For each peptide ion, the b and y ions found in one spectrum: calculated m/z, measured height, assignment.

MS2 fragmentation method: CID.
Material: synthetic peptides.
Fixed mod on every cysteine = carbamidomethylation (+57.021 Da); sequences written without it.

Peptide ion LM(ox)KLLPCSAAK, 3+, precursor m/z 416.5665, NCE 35
317.155 | 100 y6++;
633.302 | 63 y6;
567.804 | 50 y10++;
494.286 | 39 y9++;
615.390 | 29 b5;
308.199 | 24 b5++;
536.250 | 16 y5;
376.219 | 13 y4;
502.306 | 12 b4;
551.293 | 10 b10++;
389.222 | 8 b3;
261.127 | 7 b2;
436.740 | 4 b7++;
147.113 | 3 y1;
356.725 | 3 b6++;
373.697 | 3 y7++;
289.187 | 2 y3;
515.775 | 2 b9++;
746.387 | 2 y7;
859.471 | 2 y8;
218.150 | 1 y2;
251.657 | 1 b4++

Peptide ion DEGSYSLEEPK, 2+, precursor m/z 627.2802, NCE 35
1009.484 | 100 y9;
1010.395 | 82 b9;
865.430 | 69 y7;
702.367 | 62 y6;
245.077 | 33 b2;
389.130 | 26 b4;
881.352 | 25 b8;
244.166 | 24 y2;
502.251 | 24 y4;
373.208 | 23 y3;
615.335 | 18 y5;
952.462 | 16 y8;
302.098 | 13 b3;
552.194 | 13 b5;
569.767 | 10 y10++;
752.310 | 9 b7;
639.226 | 4 b6;
433.219 | 1 y7++

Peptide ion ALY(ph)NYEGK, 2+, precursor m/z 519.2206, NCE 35
853.313 | 100 y6;
483.702 | 28 y7++;
610.283 | 13 y5;
204.134 | 12 y2;
834.307 | 12 b6;
428.158 | 10 b3;
185.128 | 9 b2;
496.240 | 7 y4;
333.177 | 4 y3;
705.264 | 4 b5;
542.201 | 2 b4;
891.328 | 1 b7;
966.397 | 1 y7

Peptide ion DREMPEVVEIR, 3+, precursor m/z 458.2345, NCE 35
429.195 | 100 b7++;
516.314 | 97 y4;
417.246 | 56 y3;
478.729 | 41 b8++;
308.195 | 37 y5++;
758.314 | 37 b6;
421.243 | 35 y7++;
532.218 | 35 b4;
258.661 | 33 y4++;
379.661 | 31 b6++;
615.382 | 30 y5;
857.382 | 22 b7;
288.203 | 18 y2;
543.250 | 10 b9++;
315.139 | 7 b5++;
401.178 | 5 b3;
175.119 | 3 y1;
372.716 | 3 y6++;
599.792 | 3 b10++;
744.425 | 3 y6;
201.093 | 2 b3++;
841.478 | 1 y7

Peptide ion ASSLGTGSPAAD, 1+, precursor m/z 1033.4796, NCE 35
900.442 | 100 b11;
675.294 | 85 y8;
829.405 | 44 b10;
373.172 | 42 y4;
661.315 | 38 b8;
788.378 | 35 y9;
875.411 | 35 y10;
517.225 | 15 y6;
460.204 | 13 y5;
618.273 | 12 y7;
416.214 | 4 b5;
574.283 | 4 b7

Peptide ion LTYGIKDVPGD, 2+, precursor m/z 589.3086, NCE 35
890.498 | 100 b8;
288.119 | 52 y3;
482.243 | 19 y9++;
963.478 | 16 y9;
630.309 | 11 y6;
800.415 | 9 y8;
522.790 | 6 b10++;
494.279 | 5 b9++;
548.308 | 5 b5;
676.403 | 4 b6;
743.393 | 4 y7;
215.139 | 3 b2;
435.224 | 3 b4;
532.767 | 3 y10++;
387.187 | 2 y4;
791.430 | 1 b7

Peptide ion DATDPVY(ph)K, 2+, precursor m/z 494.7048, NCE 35
586.264 | 100 y4;
701.291 | 84 y5;
802.338 | 72 y6;
401.673 | 56 y6++;
403.146 | 38 b4;
288.119 | 26 b3;
187.071 | 25 b2;
437.191 | 11 y7++;
390.142 | 7 y2;
842.297 | 6 b7;
599.267 | 5 b6;
293.635 | 4 y4++;
147.113 | 2 y1;
489.211 | 2 y3;
351.149 | 1 y5++

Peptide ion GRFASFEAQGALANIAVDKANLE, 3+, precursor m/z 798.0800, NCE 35
1066.548 | 100 b21++;
767.394 | 43 b15++;
1009.526 | 35 b20++;
859.452 | 21 y8;
852.447 | 20 b17++;
1123.090 | 20 b22++;
909.960 | 15 b18++;
974.008 | 11 b19++;
653.831 | 8 b13++;
689.346 | 8 y6;
788.415 | 7 y7;
261.145 | 4 y2;
618.312 | 4 b12++;
561.770 | 3 b11++;
574.320 | 3 y5;
972.536 | 3 y9;
1086.579 | 3 y10;
375.187 | 2 y3;
446.225 | 2 y4;
635.854 | 2 y12++;
763.912 | 2 y15++;
866.416 | 2 b8;
937.486 | 2 y18++;
671.372 | 1 y13++;
699.883 | 1 y14++;
802.913 | 1 b16++;
994.474 | 1 b9;
1157.616 | 1 y11;
1306.654 | 1 b13

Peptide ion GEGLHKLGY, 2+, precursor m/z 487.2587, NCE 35
394.227 | 100 y7++;
617.341 | 62 y5;
309.174 | 19 y5++;
480.282 | 19 y4;
244.093 | 16 b3;
735.415 | 15 b7;
787.446 | 15 y7;
239.103 | 12 y2;
494.236 | 12 b5;
396.722 | 11 b8++;
187.071 | 10 b2;
622.331 | 10 b6;
182.081 | 9 y1;
792.436 | 7 b8;
311.669 | 6 b6++;
352.187 | 6 y3;
357.177 | 6 b4;
365.716 | 6 y6++;
458.748 | 5 y8++;
368.211 | 4 b7++;
730.425 | 3 y6;
240.644 | 1 y4++

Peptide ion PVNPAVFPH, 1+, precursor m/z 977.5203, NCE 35
725.398 | 100 b7;
667.356 | 31 y6;
578.330 | 27 b6;
822.451 | 10 b8;
781.399 | 9 y7;
400.198 | 8 y3;
311.171 | 6 b3;
479.261 | 5 b5;
499.266 | 3 y4;
408.224 | 2 b4

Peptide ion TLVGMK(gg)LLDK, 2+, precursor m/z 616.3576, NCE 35
509.292 | 100 y8++;
485.791 | 75 b8++;
215.139 | 68 b2;
918.508 | 57 y7;
970.575 | 52 b8;
565.834 | 39 y9++;
1017.576 | 34 y8;
730.446 | 32 y5;
861.486 | 28 y6;
543.305 | 26 b9++;
262.140 | 25 y2;
502.269 | 23 b5;
744.407 | 22 b6;
488.308 | 21 y4;
371.229 | 19 b4;
375.224 | 19 y3;
857.491 | 19 b7;
1085.602 | 18 b9;
372.707 | 16 b6++;
314.207 | 15 b3;
459.758 | 14 y7++;
429.249 | 12 b7++;
431.247 | 9 y6++

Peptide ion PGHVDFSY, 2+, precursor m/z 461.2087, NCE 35
740.336 | 100 b7;
182.081 | 72 y1;
269.113 | 59 y2;
391.209 | 57 b4;
653.304 | 51 b6;
370.672 | 46 b7++;
506.236 | 42 b5;
416.182 | 21 y3;
531.209 | 20 y4;
292.140 | 17 b3;
327.156 | 7 b6++;
630.277 | 7 y5;
253.622 | 1 b5++